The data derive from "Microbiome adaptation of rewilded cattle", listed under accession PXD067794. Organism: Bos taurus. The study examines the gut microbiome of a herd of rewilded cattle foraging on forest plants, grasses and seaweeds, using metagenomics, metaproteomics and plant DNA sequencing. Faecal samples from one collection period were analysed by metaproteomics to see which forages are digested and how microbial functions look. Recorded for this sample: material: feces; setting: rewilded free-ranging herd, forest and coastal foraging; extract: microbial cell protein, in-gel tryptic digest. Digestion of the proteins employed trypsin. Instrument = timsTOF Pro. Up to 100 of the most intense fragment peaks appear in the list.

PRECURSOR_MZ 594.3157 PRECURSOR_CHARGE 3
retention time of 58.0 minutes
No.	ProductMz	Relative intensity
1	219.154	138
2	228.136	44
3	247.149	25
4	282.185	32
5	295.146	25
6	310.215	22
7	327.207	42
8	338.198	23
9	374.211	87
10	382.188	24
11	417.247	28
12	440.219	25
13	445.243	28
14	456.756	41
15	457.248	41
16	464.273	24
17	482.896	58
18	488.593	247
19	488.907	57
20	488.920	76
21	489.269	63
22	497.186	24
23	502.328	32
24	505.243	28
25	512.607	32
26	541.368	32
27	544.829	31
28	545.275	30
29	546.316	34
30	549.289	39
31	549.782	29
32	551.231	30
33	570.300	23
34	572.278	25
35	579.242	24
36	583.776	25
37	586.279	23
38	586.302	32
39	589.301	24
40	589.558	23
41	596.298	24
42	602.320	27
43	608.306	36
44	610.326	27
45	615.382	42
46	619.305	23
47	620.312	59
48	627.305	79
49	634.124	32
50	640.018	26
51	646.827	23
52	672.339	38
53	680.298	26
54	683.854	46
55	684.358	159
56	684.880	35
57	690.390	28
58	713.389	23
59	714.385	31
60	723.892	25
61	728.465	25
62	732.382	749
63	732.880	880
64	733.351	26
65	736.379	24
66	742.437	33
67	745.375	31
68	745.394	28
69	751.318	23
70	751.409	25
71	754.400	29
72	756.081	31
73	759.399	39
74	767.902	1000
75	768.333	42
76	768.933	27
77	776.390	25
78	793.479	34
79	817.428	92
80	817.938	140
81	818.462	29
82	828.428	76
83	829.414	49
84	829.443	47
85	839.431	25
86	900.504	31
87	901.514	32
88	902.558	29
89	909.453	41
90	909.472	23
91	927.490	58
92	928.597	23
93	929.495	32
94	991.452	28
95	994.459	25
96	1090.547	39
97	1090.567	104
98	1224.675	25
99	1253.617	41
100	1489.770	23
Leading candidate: FVAPLYYVNKEYFK
Confidence in the match: 99%
Molecular formula: C90H125N17O21
Theoretical neutral mass: 1779.9236 Da
Precursor error: +0.9 ppm
Bond coverage: 11 of 13
Protein: Sulfate transporter (SLC26A2, Q9BEG8)
Species: Bos taurus
Neutral mass: 1779.925 Da
Assigned peaks:
767.902,y12^2
732.880,y11^2+i
732.382,y11^2
488.593,y11^3
219.154,a2
817.428,y13^2
627.305,y9^2
828.428,y6
927.490,y7
683.854,y10^2
457.248,y3
1253.617,y9
759.399,y12-NH3^2
1090.547,y8
714.385,y5
445.243,int(APLY)
440.219,y3-NH3
586.279,y4
909.472,y7-H2O